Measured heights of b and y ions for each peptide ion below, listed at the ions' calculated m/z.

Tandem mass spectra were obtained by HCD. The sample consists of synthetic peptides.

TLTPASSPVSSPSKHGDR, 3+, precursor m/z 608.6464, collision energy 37
175.12 310 y1+
215.14 999 b2+
242.62 52 y4++
316.19 220 b3+
347.17 174 y3+
398.71 200 y7++
442.22 82 y8++
484.23 367 y4+
485.74 165 y9++
535.27 64 y10++
583.80 793 y11++
612.32 61 y5+
627.32 283 y12++
670.83 387 y13++
699.35 101 y6+
706.35 346 y14++
754.88 435 y15++
796.41 675 y7+
805.40 96 y16++
883.44 284 y8+
970.47 653 y9+
1069.54 166 y10+
1166.59 660 y11+
1253.62 122 y12+
1340.66 131 y13+
1411.69 53 y14+

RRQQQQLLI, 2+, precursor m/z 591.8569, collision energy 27
132.10 117 y1+
245.19 313 y2+
313.21 101 b2+
349.20 136 b5++
413.23 322 b6++
469.77 551 b7++
526.31 999 b8++
938.53 109 b7+

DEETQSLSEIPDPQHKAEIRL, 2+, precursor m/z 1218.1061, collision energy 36
245.08 160 b2+
288.20 56 y2+
374.12 144 b3+
401.29 117 y3+
475.17 97 b4+
530.33 33 y4+
601.37 119 y5+
603.23 44 b5+
652.36 49 y11++
690.26 96 b6+
708.90 20 y12++
729.46 87 y6+
803.34 29 b7+
816.94 23 y14++
866.52 91 y7+
890.37 22 b8+
917.00 19 y16++
994.58 16 y8+
1019.42 15 b9+
1031.55 16 y18++
1091.63 999 y9+
1096.07 7 y19++
1132.50 7 b10+
1152.56 10 b20++
1160.59 8 y20++
1206.66 15 y10+
1303.71 282 y11+
1416.80 27 y12+
1545.84 7 y13+
1632.87 8 y14+

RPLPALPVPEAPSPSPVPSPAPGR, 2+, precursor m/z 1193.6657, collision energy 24
175.12 207 y1+
254.16 911 b2+
329.19 170 y3+
497.28 142 y5+
648.42 174 b6+
681.37 168 y7+
844.54 145 b8+
1070.64 999 b10+
1115.62 103 y23++
1141.67 184 b11+
1245.66 209 y13+
1316.70 973 y14+
1325.76 115 b13+
1542.79 128 y16+
1705.96 180 b17+
1738.91 126 y18+

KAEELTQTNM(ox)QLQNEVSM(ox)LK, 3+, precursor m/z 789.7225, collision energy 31
147.11 283 y1+
200.14 113 b2+
260.20 256 y2+
329.18 134 b3+
400.71 41 b7++
407.23 222 y3+
458.22 267 b4+
494.26 999 y4+
508.26 80 b9++
571.31 701 b5+
581.77 692 b10++
593.33 480 y5+
645.80 136 b11++
672.36 392 b6+
676.83 62 y11++
702.35 124 b12++
722.38 346 y6+
800.41 486 b7+
836.42 967 y7+
887.92 47 b15++
901.46 468 b8+
964.48 762 y8+
1015.51 401 b9+
1077.56 486 y9+
1162.54 115 b10+
1205.62 139 y10+
1290.60 206 b11+
1352.65 43 y11+
1403.68 89 b12+

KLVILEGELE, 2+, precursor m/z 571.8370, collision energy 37
148.06 999 y1+
242.19 58 b2+
261.14 504 y2+
284.22 6 b5++
341.25 190 b3+
348.74 9 b6++
377.25 4 b7++
390.19 4 y3+
447.21 8 y4+
454.34 255 b4+
567.42 160 b5+
576.25 7 y5+
689.34 7 y6+
696.47 88 b6+
753.49 110 b7+
882.53 277 b8+
995.61 22 b9+

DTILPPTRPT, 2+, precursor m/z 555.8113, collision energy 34
120.07 29 y1+
217.08 177 b2+
217.12 95 y2+
286.16 38 y5++
330.17 288 b3+
334.69 491 y6++
373.22 7 y3+
391.23 10 y7++
443.25 26 b4+
474.27 13 y4+
540.30 2 b5+
571.32 139 y5+
668.37 999 y6+
781.46 114 y7+
894.54 16 y8+

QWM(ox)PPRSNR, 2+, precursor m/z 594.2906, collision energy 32
175.12 964 y1+
315.15 705 b2+
363.70 999 y6++
376.19 264 y3+
437.22 178 y7++
462.18 159 b3+
507.23 145 b8++
530.26 271 y8++
629.35 124 y5+
726.40 670 y6+
873.44 81 y7+
1013.46 129 b8+

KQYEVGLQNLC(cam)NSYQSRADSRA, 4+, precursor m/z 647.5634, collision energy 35
246.16 29 y2+
257.16 44 b2+
333.19 646 y3+
338.18 18 y6++
353.18 22 b6++
381.70 22 y7++
409.72 29 b7++
420.22 36 b3+
445.73 38 y8++
448.22 14 y4+
473.75 14 b8++
509.90 13 y13+++
519.25 30 y5+
527.26 80 y9++
530.77 45 b9++
549.27 99 b4+
570.77 146 y10++
587.32 23 b10++
627.79 359 y11++
628.30 167 y16+++
648.34 999 b5+
705.36 259 b6+
707.81 676 y12++
724.35 18 b12++
764.35 190 y13++
818.44 161 b7+
821.37 242 y14++
885.40 54 y15++
946.50 53 b8+
1060.54 39 b9+

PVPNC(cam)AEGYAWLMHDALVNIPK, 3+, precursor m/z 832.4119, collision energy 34
147.11 187 y1+
197.13 247 b2+
244.17 999 y2+
294.18 38 b3+
357.25 66 y3+
471.29 55 y4+
503.79 97 y9++
568.25 40 b5+
569.31 43 y10++
570.36 50 y5+
864.45 63 y15++
869.51 82 y8+
928.97 48 y16++
964.49 69 y17++
1006.57 111 y9+
1044.51 48 y18++
1101.53 68 y19++
1137.61 122 y10+
1250.69 55 y11+

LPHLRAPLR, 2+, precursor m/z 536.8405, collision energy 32
175.12 999 y1+
211.14 102 b2+
344.72 17 b6++
348.20 92 b3+
363.24 19 y6++
385.26 113 y3+
431.77 314 y7++
456.29 113 y4+
461.29 24 b4+
480.30 376 y8++
612.39 17 y5+
617.39 62 b5+
725.48 47 y6+
785.48 13 b7+
862.54 52 y7+
898.56 300 b8+

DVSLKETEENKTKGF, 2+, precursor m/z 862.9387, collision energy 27
166.09 79 y1+
215.10 174 b2+
302.13 290 b3+
351.20 446 y3+
415.22 104 b4+
452.25 238 y4+
580.35 80 y5+
655.83 234 y11++
672.36 190 b6+
687.84 123 b12++
694.39 134 y6+
712.38 147 y12++
751.89 999 b13++
755.89 336 y13++
773.40 70 b7+
780.40 309 b14++
805.43 260 y14++
823.43 112 y7+
952.47 97 y8+
1053.52 232 y9+
1182.56 302 y10+
1273.63 164 b11+
1310.66 117 y11+
1374.67 91 b12+

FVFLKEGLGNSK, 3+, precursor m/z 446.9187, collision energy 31
147.11 114 y1+
234.14 183 y2+
247.14 462 b2+
348.19 59 y3+
394.21 37 b3+
405.21 332 y4+
416.73 750 y8++
473.27 328 y9++
518.29 248 y5+
546.81 735 y10++
575.31 699 y6+
596.34 150 y11++
704.36 999 y7+
832.45 969 y8+
945.54 195 y9+
1092.60 12 y10+